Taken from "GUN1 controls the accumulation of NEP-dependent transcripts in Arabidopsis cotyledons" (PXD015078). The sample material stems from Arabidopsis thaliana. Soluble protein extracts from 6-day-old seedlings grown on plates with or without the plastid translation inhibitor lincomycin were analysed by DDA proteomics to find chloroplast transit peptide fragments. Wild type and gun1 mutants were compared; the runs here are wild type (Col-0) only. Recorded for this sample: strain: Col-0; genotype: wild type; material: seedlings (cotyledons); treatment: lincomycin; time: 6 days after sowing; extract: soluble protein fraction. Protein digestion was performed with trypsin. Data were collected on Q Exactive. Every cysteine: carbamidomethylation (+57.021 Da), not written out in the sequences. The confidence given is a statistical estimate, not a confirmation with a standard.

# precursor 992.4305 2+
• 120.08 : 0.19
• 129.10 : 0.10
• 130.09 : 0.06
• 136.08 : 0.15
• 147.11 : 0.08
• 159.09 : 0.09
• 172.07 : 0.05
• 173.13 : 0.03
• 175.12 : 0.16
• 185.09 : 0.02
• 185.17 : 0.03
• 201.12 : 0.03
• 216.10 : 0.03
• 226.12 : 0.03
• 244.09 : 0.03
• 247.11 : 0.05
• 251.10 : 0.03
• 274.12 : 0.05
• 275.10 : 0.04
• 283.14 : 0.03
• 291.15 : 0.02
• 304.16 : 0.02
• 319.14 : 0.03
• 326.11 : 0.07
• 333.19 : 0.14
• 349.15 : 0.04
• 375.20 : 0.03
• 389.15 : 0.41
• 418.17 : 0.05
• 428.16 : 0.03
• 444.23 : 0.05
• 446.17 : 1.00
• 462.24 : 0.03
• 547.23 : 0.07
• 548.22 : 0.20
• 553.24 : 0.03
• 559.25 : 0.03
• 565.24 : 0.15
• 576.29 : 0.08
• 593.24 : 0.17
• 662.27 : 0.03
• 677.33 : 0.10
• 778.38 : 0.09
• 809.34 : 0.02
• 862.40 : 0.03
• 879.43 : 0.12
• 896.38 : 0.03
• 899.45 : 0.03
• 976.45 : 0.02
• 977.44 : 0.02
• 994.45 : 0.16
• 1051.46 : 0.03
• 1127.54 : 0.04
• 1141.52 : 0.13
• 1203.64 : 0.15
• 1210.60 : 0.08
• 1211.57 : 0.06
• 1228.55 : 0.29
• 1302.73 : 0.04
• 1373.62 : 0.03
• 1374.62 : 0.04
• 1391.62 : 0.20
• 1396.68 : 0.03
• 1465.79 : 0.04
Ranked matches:
- [-17.0265]-QYNGFYSFDTTTNEWK, 0.99
Modified residues: cyclisation to pyroglutamate on the N-terminus; Calculated monoisotopic mass: 1982.8323 Da; Precursor mass error: +7.1 ppm; Share of listed intensity explained: 74%; Observed mass: 1982.846 Da
Peaks accounted for:
446.17  b4
389.15  b3
1228.55  y10
1391.62  y11
120.08  imm(F)
593.24  b5
994.45  y8
136.08  imm(Y)
565.24  a5
333.19  y2
1141.52  y9
879.43  y7
129.10  y1-H2O
677.33  y5
159.09  imm(W)
778.38  y6
147.11  y1
130.09  y1-NH3
247.11  a2
172.07  internal NG
418.17  a4
444.23  y3-H2O
275.10  b2
1374.62  y11-H2O isotope
462.24  y3
1373.62  y11-H2O
428.16  b4-H2O
559.25  y4-NH3
216.10  internal TN
862.40  y7-NH3
244.09  internal NE
251.10  internal YS
319.14  internal NGF
976.45  y8-H2O
977.44  y8-NH3